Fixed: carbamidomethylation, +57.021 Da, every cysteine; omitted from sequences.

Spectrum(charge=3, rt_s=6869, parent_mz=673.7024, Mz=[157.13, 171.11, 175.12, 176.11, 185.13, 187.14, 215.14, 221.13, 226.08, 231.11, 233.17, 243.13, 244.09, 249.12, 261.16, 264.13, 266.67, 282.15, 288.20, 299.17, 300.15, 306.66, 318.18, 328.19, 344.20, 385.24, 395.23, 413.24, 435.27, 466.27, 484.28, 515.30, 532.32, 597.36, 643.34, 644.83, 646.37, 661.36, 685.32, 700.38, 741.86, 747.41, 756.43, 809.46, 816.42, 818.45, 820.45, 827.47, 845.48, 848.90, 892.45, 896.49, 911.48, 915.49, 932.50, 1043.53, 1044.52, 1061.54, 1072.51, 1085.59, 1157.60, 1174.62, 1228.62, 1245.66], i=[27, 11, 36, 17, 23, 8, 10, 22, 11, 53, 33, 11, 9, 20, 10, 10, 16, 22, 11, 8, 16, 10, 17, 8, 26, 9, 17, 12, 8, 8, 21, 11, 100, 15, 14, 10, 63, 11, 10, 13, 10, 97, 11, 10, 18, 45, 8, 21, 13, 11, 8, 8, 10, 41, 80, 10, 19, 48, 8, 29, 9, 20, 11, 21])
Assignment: FTLPTTIALENATNPFLR
Est. probability: 99%
Other candidates: none found
Modifications: none
Molecular formula: C93H147N23O27
Calculated monoisotopic mass: 2018.0837 Da
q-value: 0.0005
Residues whose order the peaks leave open: F1-T2, L3-T6
Marked peaks: 157.13 -> internal IA-CO, 175.12 -> y1+, 185.13 -> internal IA, 187.14 -> internal TL-CO, 215.14 -> internal TL, 221.13 -> a2+, 226.08 -> internal EN-H2O, 231.11 -> b2-H2O+, 233.17 -> internal FL-CO, 243.13 -> internal LE, 244.09 -> internal EN, 249.12 -> b2+, 261.16 -> internal FL, 266.67 -> y4++, 282.15 -> internal PTT-H2O, 288.20 -> y2+, 300.15 -> internal PTT, 344.20 -> b3-H2O+, 413.24 -> internal TLPT, 435.27 -> y3+, 484.28 -> internal PTTIA, 515.30 -> y4-NH3+, 532.32 -> y4+, 597.36 -> internal PTTIAL, 643.34 -> b6-H2O+, 646.37 -> y5+, 661.36 -> b6+, 747.41 -> y6+, 756.43 -> b7-H2O+, 818.45 -> y7+, 820.45 -> y15-H2O++, 827.47 -> b8-H2O+, 845.48 -> b8+, 932.50 -> y8+, 1043.53 -> y9-H2O+, 1044.52 -> y9-NH3+, 1061.54 -> y9+, 1157.60 -> y10-NH3+, 1174.62 -> y10+, 1228.62 -> y11-NH3+, 1245.66 -> y11+

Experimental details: Source species: Methylocystis hydrogenophila. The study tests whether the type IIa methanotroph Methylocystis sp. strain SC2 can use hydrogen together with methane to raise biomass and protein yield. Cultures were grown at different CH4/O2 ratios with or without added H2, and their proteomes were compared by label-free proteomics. Cell pellets lysed by sonication in 2% sodium deoxycholate with TCEP at 95 °C, alkylated with iodoacetamide, digested with LysC and trypsin, SDC removed with TFA, C18 desalted; label-free LC-MS/MS on Q Exactive. Sample details: strain: SC2; material: cells. Peptides were generated by digestion with trypsin. Run on Q Exactive.